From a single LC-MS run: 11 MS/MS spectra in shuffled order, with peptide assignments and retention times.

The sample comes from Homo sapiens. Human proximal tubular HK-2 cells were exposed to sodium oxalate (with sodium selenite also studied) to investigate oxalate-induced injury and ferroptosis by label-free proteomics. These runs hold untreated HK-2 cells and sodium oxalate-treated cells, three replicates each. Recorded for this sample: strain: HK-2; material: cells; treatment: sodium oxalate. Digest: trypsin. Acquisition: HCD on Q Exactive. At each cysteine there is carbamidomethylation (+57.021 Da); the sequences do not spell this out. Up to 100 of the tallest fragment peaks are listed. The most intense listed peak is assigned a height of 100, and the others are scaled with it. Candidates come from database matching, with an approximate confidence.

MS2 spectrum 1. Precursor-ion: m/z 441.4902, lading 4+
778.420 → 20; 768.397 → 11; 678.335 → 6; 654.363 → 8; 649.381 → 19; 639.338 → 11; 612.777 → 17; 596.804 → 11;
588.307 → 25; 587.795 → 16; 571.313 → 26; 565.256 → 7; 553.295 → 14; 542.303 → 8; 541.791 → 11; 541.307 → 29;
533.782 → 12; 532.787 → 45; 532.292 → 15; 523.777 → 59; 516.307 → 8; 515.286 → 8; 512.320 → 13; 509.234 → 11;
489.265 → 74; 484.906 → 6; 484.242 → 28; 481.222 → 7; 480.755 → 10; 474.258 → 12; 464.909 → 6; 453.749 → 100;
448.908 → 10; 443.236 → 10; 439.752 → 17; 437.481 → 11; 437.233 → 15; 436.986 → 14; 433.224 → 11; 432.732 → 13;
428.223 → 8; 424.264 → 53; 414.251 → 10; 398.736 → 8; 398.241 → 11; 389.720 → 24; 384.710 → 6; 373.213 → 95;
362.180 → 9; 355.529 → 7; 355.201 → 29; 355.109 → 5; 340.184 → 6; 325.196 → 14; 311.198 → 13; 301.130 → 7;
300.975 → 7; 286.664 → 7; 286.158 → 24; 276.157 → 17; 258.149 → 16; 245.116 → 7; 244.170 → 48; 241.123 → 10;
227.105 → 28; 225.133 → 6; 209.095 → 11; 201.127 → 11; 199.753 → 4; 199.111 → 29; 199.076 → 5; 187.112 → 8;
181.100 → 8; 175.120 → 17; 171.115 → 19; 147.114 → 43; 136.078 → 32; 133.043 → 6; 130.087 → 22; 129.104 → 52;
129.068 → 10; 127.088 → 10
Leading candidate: LRLEHEQASQPTPEK
Match probability: 99%
Interpreted peaks: 147.114 [y1]; 276.157 [y2]; 373.213 [y3]; 187.112 [y3++]; 474.258 [y4]; 571.313 [y5]; 286.158 [y5++]; 512.320 [b4]; 649.381 [b5]; 325.196 [b5++]; 778.420 [b6]; 389.720 [b6++]; 453.749 [b7++]; 489.265 [b8++]; 532.787 [b9++]; 355.529 [b9+++]; 596.804 [b10++]; 129.104 [y1-H2O]; 130.087 [y1-NH3]; 258.149 [y2-H2O]; 355.201 [y3-H2O]; 553.295 [y5-H2O]; 768.397 [y7-H2O]; 484.242 [y9-H2O++]; 127.088 [b2-NH3++]; 480.755 [b8-NH3++]; 523.777 [b9-H2O++]; 587.795 [b10-H2O++]; 588.307 [b10-NH3++]; 436.986 [p-H2O++++]; 437.233 [p-NH3++++]; 171.115 [internal PT-CO]; 181.100 [internal PT-H2O]; 199.111 [internal PT]; 209.095 [internal PE-H2O]; 227.105 [internal PE]; 437.481 [p-NH3++++ 13C]
Retention time: 15.6 min

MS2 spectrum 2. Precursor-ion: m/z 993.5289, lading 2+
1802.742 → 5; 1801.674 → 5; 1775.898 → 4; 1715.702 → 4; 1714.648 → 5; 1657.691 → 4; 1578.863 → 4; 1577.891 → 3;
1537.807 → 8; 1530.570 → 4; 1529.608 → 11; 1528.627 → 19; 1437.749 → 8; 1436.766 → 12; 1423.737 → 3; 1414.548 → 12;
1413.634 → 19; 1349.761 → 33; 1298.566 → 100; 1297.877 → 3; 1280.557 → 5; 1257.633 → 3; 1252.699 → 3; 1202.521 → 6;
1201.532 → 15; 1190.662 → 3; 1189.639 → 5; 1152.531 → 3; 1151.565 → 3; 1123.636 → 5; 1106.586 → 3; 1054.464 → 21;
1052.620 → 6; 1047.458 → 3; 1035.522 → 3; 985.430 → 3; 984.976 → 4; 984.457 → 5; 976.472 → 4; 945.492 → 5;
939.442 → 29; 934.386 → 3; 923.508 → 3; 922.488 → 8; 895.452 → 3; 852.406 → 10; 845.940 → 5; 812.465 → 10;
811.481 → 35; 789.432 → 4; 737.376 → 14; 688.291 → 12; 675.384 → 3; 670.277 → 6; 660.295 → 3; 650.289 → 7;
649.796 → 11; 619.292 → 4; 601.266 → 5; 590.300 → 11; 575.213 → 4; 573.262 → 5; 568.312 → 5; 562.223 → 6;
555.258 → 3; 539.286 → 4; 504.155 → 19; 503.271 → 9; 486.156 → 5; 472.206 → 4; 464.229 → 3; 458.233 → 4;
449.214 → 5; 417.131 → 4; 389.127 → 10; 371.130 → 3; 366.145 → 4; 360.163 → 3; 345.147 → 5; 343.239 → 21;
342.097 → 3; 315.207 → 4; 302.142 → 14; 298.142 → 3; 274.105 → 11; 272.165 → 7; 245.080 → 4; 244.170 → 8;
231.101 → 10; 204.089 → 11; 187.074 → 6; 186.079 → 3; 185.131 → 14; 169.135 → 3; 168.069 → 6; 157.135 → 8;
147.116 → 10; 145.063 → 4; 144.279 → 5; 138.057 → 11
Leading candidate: TEAFTSPEALQPGGTALAPK
Match probability: 99%
Interpreted peaks: 147.116 [y1]; 244.170 [y2]; 315.207 [y3]; 811.481 [y9]; 1052.620 [y11]; 1123.636 [y12]; 1252.699 [y13]; 1349.761 [y14]; 675.384 [y14++]; 1436.766 [y15]; 1537.807 [y16]; 231.101 [b2]; 302.142 [b3]; 449.214 [b4]; 619.292 [b6-H2O]
Retention time: 60.0 min

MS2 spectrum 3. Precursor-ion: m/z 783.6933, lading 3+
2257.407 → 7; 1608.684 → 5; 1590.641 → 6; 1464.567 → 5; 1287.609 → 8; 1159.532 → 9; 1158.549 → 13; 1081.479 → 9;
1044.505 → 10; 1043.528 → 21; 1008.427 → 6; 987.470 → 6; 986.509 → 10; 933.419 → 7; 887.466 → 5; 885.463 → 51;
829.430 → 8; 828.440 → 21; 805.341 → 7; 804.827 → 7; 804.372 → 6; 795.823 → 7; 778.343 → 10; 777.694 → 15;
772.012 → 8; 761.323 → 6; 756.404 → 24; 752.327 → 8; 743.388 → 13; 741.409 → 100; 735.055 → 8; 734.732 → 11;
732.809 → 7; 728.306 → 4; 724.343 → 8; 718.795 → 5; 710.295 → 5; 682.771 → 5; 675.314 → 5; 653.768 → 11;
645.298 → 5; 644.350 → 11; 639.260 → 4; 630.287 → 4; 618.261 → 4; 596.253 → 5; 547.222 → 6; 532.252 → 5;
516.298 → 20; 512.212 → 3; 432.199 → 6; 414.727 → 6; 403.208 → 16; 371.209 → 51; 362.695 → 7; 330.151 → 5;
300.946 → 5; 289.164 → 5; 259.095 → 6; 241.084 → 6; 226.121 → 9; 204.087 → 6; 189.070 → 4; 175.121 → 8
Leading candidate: GMKDDKEEEEDGTGSPQLNNR
Match probability: 99%
Interpreted peaks: 175.121 [y1]; 289.164 [y2]; 403.208 [y3]; 516.298 [y4]; 644.350 [y5]; 741.409 [y6]; 371.209 [y6++]; 828.440 [y7]; 414.727 [y7++]; 885.463 [y8]; 986.509 [y9]; 1043.528 [y10]; 1158.549 [y11]; 1287.609 [y12]; 189.070 [b2]; 432.199 [b4]; 547.222 [b5]; 675.314 [b6]; 804.372 [b7]; 933.419 [b8]; 596.253 [b10++]; 653.768 [b11++]; 1464.567 [b13]; 732.809 [b13++]; 761.323 [b14++]; 804.827 [b15++]; 362.695 [y6-NH3++]; 1008.427 [y18-NH3++]; 1590.641 [b15-H2O]; 795.823 [b15-H2O++]; 777.694 [p-H2O+++]; 226.121 [internal PQ]; 241.084 [internal EE-H2O]; 259.095 [internal EE]
Retention time: 15.0 min

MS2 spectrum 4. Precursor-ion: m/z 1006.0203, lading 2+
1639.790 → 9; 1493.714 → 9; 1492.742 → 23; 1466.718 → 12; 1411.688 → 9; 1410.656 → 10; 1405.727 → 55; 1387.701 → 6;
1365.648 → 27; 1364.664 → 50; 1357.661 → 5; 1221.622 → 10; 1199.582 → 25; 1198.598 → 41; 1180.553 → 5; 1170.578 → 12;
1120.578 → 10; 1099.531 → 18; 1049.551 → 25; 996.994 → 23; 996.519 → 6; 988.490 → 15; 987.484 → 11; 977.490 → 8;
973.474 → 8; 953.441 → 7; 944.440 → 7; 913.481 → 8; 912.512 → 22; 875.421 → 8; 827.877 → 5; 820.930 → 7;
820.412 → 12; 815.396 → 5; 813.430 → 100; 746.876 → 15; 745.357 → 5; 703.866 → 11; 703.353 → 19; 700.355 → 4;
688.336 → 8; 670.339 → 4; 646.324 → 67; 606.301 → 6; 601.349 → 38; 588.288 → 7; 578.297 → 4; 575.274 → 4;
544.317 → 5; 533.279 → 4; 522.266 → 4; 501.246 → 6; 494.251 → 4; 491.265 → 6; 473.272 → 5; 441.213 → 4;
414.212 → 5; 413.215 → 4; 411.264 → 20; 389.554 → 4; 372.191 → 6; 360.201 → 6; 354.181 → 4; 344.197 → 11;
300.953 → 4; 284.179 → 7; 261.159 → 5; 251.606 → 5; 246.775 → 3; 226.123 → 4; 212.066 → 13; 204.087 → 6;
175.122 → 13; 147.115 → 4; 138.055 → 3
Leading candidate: GSGGLFSPSTAHVPDGALGQR
Match probability: 99%
Interpreted peaks: 175.122 [y1]; 360.201 [y3]; 544.317 [y5]; 601.349 [y6]; 813.430 [y8]; 1049.551 [y10]; 1120.578 [y11]; 1221.622 [y12]; 1405.727 [y14]; 1492.742 [y15]; 746.876 [y15++]; 1639.790 [y16]; 820.412 [y16++]; 977.490 [y20++]; 372.191 [b5]; 703.353 [b8]; 1099.531 [b12]; 1198.598 [b13]; 1410.656 [b15]; 646.324 [y13-NH3++]; 1387.701 [y14-H2O]; 354.181 [b5-H2O]; 501.246 [b6-H2O]; 588.288 [b7-H2O]; 944.440 [b11-H2O]; 1180.553 [b13-H2O]; 344.197 [a5]; 996.994 [p-H2O++]; 261.159 [internal LF]
Retention time: 46.3 min

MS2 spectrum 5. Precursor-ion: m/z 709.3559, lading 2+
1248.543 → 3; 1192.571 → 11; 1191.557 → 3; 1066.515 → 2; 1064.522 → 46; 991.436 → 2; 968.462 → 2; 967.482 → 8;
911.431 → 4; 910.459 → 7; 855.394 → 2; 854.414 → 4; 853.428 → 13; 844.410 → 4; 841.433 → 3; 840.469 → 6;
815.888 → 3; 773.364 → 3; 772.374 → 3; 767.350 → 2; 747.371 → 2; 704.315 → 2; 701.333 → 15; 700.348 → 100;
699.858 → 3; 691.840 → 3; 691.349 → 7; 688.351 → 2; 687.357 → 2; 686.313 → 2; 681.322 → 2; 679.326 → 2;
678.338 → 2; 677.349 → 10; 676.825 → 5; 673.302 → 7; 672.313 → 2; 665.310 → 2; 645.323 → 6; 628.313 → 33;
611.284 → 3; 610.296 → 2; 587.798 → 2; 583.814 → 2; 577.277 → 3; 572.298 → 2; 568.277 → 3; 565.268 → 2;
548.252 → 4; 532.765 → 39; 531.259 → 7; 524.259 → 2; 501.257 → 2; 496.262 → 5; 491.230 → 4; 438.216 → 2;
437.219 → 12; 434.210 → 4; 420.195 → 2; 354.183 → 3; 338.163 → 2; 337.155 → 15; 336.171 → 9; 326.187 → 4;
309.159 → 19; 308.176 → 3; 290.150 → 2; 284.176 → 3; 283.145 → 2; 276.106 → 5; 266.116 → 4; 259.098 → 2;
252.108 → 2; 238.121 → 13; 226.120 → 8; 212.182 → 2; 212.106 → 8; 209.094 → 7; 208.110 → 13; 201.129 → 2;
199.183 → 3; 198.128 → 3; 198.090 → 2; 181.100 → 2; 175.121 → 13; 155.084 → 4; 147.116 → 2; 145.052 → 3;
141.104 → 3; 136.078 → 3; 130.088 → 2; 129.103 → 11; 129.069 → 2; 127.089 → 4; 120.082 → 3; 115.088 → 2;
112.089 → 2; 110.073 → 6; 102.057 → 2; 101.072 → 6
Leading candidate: QPGAPGGPQPPGSDR
Match probability: 99%
Interpreted peaks: 175.121 [y1]; 290.150 [y2]; 531.259 [y5]; 628.313 [y6]; 853.428 [y8]; 910.459 [y9]; 1064.522 [y11]; 532.765 [y11++]; 568.277 [y12++]; 1192.571 [y13]; 645.323 [y14++]; 226.120 [b2]; 283.145 [b3]; 354.183 [b4]; 610.296 [y6-H2O]; 611.284 [y6-NH3]; 524.259 [y11-NH3++]; 587.798 [y13-H2O++]; 208.110 [b2-H2O]; 209.094 [b2-NH3]; 266.116 [b3-NH3]; 336.171 [b4-H2O]; 337.155 [b4-NH3]; 434.210 [b5-NH3]; 491.230 [b6-NH3]; 548.252 [b7-NH3]; 772.374 [b9-H2O]; 773.364 [b9-NH3]; 967.482 [b11-NH3]; 101.072 [a1]; 198.128 [a2]; 326.187 [a4]; 700.348 [p-H2O++]; 127.089 [internal PG-CO]; 129.069 [internal GA]; 155.084 [internal PG]; 212.106 [internal PGG]; 309.159 [internal PGGP]; 437.219 [internal PGGPQ]; 112.089 [R-NH3 immonium]
Retention time: 16.9 min

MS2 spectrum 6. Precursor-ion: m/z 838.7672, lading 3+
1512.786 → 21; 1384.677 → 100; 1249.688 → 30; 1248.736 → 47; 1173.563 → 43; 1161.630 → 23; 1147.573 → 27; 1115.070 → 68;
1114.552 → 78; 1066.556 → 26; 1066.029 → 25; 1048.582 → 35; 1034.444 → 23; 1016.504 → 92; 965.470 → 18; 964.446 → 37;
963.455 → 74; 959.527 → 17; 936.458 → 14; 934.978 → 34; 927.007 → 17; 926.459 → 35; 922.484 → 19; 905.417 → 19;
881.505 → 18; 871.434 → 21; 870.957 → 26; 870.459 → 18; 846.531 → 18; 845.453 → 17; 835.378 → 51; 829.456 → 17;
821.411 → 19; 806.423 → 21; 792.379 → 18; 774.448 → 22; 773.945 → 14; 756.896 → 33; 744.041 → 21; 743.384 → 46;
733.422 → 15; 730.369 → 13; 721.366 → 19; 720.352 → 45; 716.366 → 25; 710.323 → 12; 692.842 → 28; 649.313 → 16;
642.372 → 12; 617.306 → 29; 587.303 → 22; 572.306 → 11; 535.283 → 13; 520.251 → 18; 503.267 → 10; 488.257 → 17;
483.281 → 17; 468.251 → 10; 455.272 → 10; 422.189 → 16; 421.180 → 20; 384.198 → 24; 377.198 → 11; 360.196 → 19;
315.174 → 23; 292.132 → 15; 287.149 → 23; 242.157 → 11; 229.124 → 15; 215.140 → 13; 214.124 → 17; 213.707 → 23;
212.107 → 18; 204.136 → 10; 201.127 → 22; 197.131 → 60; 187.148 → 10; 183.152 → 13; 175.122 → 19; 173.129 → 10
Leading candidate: [Acetyl]-MLPVYQEVKPNPLQDANLCSR
Match probability: 99%
Interpreted peaks: 175.122 [y1]; 422.189 [y3]; 649.313 [y5]; 720.352 [y6]; 835.378 [y7]; 963.455 [y8]; 1173.563 [y10]; 587.303 [y10++]; 1384.677 [y12]; 692.842 [y12++]; 1512.786 [y13]; 756.896 [y13++]; 806.423 [y14++]; 870.957 [y15++]; 934.978 [y16++]; 1016.504 [y17++]; 1066.029 [y18++]; 1114.552 [y19++]; 743.384 [y19+++]; 287.149 [b2]; 384.198 [b3]; 926.459 [y16-NH3++]; 360.196 [internal PVY]; 488.257 [internal PVYQ]; 716.366 [internal PVYQEV]
Retention time: 112.7 min

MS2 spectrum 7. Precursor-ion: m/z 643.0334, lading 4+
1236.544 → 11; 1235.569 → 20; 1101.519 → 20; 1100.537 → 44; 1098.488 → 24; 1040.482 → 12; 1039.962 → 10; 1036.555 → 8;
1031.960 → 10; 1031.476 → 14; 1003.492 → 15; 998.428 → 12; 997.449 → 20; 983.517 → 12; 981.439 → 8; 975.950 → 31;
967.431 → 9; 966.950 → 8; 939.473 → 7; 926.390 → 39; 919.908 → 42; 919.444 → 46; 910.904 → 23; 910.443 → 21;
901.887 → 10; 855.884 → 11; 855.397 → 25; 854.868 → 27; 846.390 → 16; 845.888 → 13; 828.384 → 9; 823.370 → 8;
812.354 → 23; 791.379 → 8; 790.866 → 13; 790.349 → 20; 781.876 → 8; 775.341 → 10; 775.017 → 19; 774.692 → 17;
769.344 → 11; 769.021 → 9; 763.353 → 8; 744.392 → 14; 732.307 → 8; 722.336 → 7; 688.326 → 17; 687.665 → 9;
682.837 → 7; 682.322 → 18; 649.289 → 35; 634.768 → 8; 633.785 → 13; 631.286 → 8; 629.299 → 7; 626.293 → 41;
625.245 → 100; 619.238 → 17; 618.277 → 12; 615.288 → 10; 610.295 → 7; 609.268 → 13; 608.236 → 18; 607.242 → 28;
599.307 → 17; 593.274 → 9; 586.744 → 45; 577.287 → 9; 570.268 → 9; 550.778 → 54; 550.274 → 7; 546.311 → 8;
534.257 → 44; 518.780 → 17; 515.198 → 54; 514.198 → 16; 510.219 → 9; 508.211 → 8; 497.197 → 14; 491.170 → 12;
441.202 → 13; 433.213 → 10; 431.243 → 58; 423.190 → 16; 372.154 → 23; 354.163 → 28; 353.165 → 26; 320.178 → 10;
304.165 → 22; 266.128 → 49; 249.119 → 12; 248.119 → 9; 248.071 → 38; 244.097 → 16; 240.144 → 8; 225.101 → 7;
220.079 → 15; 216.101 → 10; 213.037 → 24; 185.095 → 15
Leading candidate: SCNEQIEESEKHTANYDTEER
Match probability: 99%
Interpreted peaks: 304.165 [y2]; 433.213 [y3]; 534.257 [y4]; 649.289 [y5]; 812.354 [y6]; 926.390 [y7]; 997.449 [y8]; 1098.488 [y9]; 618.277 [y10++]; 682.322 [y11++]; 790.349 [y13++]; 854.868 [y14++]; 570.268 [y14+++]; 975.950 [y16++]; 1039.962 [y17++]; 774.692 [y19+++]; 248.071 [b2]; 491.170 [b4]; 732.307 [b6]; 631.286 [y5-H2O]; 609.268 [y10-H2O++]; 845.888 [y14-H2O++]; 910.904 [y15-NH3++]; 966.950 [y16-H2O++]; 967.431 [y16-NH3++]; 1031.476 [y17-NH3++]; 220.079 [a2]; 372.154 [internal NEQ]; 846.390 [y14-H2O++ 13C]
Retention time: 16.1 min

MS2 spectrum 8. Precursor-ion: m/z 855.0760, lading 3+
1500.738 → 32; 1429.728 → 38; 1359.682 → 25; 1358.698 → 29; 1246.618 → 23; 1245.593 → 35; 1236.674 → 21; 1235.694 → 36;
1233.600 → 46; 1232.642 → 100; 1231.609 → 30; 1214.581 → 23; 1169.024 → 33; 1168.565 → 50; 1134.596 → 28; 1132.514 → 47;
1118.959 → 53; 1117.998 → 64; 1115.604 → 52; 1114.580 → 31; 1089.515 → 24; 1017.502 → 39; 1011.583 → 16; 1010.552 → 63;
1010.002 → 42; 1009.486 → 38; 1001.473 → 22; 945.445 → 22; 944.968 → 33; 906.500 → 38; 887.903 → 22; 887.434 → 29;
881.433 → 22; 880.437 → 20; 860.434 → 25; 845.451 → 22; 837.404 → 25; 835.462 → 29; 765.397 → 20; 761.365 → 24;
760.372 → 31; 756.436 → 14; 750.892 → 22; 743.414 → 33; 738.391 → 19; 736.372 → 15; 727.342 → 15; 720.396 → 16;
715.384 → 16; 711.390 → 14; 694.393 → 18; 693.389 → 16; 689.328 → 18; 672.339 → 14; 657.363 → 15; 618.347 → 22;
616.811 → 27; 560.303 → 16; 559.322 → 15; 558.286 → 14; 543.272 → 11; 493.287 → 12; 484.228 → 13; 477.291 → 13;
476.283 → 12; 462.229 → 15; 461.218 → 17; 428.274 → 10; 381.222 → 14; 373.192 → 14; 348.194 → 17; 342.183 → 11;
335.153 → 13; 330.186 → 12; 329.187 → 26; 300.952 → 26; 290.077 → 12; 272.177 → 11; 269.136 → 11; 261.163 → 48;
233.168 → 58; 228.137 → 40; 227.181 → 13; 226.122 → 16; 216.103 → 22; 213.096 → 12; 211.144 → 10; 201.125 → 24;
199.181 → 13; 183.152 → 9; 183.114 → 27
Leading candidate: GAVTGCEDCLAALLDHDAFVLCR
Match probability: 99%
Interpreted peaks: 335.153 [y2]; 765.397 [y6]; 880.437 [y7]; 1017.502 [y8]; 1132.514 [y9]; 1245.593 [y10]; 1358.698 [y11]; 1429.728 [y12]; 1500.738 [y13]; 750.892 [y13++]; 887.434 [y15++]; 944.968 [y16++]; 1009.486 [y17++]; 1117.998 [y19++]; 228.137 [b3]; 329.187 [b4]; 216.103 [y3-NH3++]; 373.192 [internal VLC]; 881.433 [y7 13C]
Retention time: 129.7 min

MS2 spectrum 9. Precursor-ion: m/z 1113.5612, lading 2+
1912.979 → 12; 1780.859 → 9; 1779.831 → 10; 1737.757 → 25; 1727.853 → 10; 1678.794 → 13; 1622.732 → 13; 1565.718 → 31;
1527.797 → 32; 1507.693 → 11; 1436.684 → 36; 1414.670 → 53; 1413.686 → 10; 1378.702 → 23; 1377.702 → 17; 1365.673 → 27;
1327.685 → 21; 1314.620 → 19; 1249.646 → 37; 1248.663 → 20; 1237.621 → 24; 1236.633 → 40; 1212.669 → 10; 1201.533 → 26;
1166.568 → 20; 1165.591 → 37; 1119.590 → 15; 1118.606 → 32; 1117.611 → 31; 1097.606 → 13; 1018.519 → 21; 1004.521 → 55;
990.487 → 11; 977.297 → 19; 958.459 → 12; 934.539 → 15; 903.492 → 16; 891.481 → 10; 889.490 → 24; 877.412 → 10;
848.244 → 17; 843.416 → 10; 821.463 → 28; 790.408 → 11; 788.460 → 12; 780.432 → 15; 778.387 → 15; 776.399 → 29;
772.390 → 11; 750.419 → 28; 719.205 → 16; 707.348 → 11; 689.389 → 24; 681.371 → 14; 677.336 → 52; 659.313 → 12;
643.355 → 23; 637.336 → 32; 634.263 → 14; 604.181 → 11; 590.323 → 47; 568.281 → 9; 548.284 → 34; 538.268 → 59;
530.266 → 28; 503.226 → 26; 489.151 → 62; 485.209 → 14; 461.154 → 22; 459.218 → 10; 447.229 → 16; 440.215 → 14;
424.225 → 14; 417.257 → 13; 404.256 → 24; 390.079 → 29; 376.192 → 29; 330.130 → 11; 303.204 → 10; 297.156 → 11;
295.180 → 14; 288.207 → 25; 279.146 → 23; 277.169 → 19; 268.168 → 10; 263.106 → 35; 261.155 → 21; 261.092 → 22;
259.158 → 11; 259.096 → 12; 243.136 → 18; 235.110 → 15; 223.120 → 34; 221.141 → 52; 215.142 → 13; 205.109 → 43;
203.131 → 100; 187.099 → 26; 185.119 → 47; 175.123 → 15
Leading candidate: DFIATLEAEAFDDVVGETVGK
Match probability: 99%
Interpreted peaks: 303.204 [y3]; 404.256 [y4]; 590.323 [y6]; 689.389 [y7]; 788.460 [y8]; 903.492 [y9]; 1018.519 [y10]; 1165.591 [y11]; 1236.633 [y12]; 1365.673 [y13]; 1436.684 [y14]; 263.106 [b2]; 376.192 [b3]; 447.229 [b4]; 548.284 [b5]; 790.408 [b7]; 990.487 [b9]; 530.266 [b5-H2O]; 643.355 [b6-H2O]; 772.390 [b7-H2O]; 235.110 [a2]
Retention time: 144.7 min

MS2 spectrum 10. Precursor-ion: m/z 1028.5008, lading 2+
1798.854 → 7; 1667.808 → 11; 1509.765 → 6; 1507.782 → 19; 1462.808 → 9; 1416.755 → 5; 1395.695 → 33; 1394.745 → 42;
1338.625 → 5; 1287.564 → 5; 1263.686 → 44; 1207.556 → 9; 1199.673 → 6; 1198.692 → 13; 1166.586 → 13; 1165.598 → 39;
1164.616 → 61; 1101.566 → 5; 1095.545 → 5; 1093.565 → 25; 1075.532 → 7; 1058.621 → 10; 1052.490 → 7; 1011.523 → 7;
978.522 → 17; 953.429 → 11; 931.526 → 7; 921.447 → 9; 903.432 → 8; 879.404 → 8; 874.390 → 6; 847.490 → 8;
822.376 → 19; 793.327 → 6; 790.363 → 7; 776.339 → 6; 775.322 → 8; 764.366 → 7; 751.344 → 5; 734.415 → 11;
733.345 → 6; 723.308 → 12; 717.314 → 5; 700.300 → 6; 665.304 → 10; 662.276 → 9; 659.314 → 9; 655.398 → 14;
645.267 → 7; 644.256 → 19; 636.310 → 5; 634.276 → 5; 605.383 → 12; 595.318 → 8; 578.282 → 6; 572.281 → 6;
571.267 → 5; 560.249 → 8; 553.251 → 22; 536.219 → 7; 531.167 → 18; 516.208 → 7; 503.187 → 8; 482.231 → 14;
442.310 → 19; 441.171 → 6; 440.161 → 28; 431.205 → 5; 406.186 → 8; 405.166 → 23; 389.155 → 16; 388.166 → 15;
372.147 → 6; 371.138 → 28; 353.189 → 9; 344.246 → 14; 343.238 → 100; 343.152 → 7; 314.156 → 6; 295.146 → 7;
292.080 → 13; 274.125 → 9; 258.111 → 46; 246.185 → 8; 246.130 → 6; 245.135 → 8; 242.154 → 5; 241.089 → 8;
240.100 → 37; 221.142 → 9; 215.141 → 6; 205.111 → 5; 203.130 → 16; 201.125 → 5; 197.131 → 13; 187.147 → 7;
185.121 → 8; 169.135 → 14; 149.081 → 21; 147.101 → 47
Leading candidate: EQMCLMVADMLEYVPVK
Match probability: 99%
Interpreted peaks: 246.185 [y2]; 343.238 [y3]; 442.310 [y4]; 605.383 [y5]; 734.415 [y6]; 847.490 [y7]; 978.522 [y8]; 1093.565 [y9]; 1164.616 [y10]; 1263.686 [y11]; 1394.745 [y12]; 1507.782 [y13]; 1667.808 [y14]; 1798.854 [y15]; 258.111 [b2]; 389.155 [b3]; 662.276 [b5]; 793.327 [b6]; 1075.532 [y9-H2O]; 240.100 [b2-H2O]; 241.089 [b2-NH3]; 371.138 [b3-H2O]; 531.167 [b4-H2O]; 644.256 [b5-H2O]; 634.276 [a5]; 405.166 [internal MCL]
Retention time: 141.4 min

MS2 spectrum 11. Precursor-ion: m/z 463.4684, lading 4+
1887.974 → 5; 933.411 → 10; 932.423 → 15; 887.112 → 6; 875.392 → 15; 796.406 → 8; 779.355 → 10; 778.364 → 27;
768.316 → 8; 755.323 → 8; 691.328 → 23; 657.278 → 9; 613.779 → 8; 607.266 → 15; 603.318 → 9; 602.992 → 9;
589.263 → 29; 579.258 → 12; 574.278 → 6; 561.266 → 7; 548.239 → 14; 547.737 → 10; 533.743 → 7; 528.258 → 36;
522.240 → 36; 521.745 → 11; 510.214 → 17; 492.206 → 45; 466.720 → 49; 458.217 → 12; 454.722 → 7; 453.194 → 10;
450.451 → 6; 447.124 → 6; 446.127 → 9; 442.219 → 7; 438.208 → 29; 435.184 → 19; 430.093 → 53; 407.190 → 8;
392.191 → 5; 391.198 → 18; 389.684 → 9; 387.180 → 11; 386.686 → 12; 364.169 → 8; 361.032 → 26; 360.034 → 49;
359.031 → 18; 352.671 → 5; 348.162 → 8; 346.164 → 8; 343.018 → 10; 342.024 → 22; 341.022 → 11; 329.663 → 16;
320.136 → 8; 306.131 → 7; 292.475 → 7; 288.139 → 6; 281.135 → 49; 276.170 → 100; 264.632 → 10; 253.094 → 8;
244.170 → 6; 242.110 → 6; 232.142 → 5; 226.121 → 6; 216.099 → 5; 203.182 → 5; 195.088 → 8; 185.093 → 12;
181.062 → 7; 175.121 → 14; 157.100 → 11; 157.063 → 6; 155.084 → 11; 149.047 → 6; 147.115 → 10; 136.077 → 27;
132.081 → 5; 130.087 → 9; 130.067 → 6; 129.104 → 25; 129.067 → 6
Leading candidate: EWHGPPSQGPSYHDTR
Match probability: 99%
Interpreted peaks: 175.121 [y1]; 276.170 [y2]; 391.198 [y3]; 528.258 [y4]; 264.632 [y4++]; 691.328 [y5]; 346.164 [y5++]; 778.364 [y6]; 389.684 [y6++]; 438.208 [y7++]; 292.475 [y7+++]; 932.423 [y8]; 466.720 [y8++]; 453.194 [b3]; 510.214 [b4]; 607.266 [b5]; 521.745 [y9-H2O++]; 522.240 [y9-NH3++]; 613.779 [y11-H2O++]; 435.184 [b3-H2O]; 492.206 [b4-H2O]; 589.263 [b5-H2O]; 387.180 [b7-H2O++]; 288.139 [a2]; 155.084 [internal GP]; 157.100 [internal PS-CO]; 185.093 [internal PS]; 195.088 [internal HG]; 216.099 [internal SQ]; 253.094 [internal HD]; 348.162 [internal PSY]; 136.077 [Y immonium]
Retention time: 17.1 min